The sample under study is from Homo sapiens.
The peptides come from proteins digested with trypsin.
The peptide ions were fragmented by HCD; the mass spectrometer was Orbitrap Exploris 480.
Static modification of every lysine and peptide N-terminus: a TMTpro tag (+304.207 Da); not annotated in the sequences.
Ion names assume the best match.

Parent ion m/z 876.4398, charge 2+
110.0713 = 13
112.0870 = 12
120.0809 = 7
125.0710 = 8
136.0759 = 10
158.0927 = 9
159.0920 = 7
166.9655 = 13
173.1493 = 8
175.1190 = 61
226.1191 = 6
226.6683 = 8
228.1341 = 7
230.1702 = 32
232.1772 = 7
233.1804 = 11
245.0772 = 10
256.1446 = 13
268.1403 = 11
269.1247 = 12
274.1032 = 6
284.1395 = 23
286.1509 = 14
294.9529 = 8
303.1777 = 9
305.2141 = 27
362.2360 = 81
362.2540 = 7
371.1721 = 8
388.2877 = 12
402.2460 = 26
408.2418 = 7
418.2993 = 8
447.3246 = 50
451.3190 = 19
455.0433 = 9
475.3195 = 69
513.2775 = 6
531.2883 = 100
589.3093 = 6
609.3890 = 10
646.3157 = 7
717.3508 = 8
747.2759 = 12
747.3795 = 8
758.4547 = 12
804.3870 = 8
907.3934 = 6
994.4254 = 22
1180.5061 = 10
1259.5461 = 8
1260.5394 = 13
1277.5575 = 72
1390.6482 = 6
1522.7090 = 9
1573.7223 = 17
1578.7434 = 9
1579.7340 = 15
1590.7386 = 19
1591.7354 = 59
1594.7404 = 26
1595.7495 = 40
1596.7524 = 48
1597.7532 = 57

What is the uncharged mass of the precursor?
Neutral mass = 2 × (m/z − 1.00728) = 1750.865 Da.

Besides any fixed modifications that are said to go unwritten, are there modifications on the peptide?
None to report.

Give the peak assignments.
| m/z | ion |
|---|---|
| 112.0870 | immonium R-NH3 |
| 158.0927 | y1-NH3 |
| 159.0920 | immonium W |
| 175.1190 | y1 |
| 228.1341 | internal VQ |
| 245.0772 | internal DE |
| 256.1446 | internal PW-CO |
| 274.1032 | internal SAD |
| 284.1395 | internal PW |
| 286.1509 | y2-NH3 |
| 303.1777 | y2 |
| 305.2141 | tag ion |
| 362.2360 | b1 |
| 371.1721 | internal PWS |
| 402.2460 | y3 |
| 447.3246 | a2 |
| 475.3195 | b2 |
| 513.2775 | y4-H2O |
| 531.2883 | y4 |
| 646.3157 | y5 |
| 717.3508 | y6 |
| 758.4547 | b4 |
| 804.3870 | y7 |
| 907.3934 | y8 |
| 994.4254 | y9 |
| 1180.5061 | y10 |
| 1259.5461 | y11-H2O |
| 1260.5394 | y11-NH3 |
| 1277.5575 | y11 |
| 1390.6482 | y12 |

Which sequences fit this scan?
GLPWSCSADEVQR
How sure: near certain, 99%

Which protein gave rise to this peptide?
Heterogeneous nuclear ribonucleoprotein H (HNRNPH1, P31943), residues 17 to 29.

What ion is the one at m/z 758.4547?
That's b4 at m/z 758.4547, in other words the first 4 residues (GLPW), charge 1+.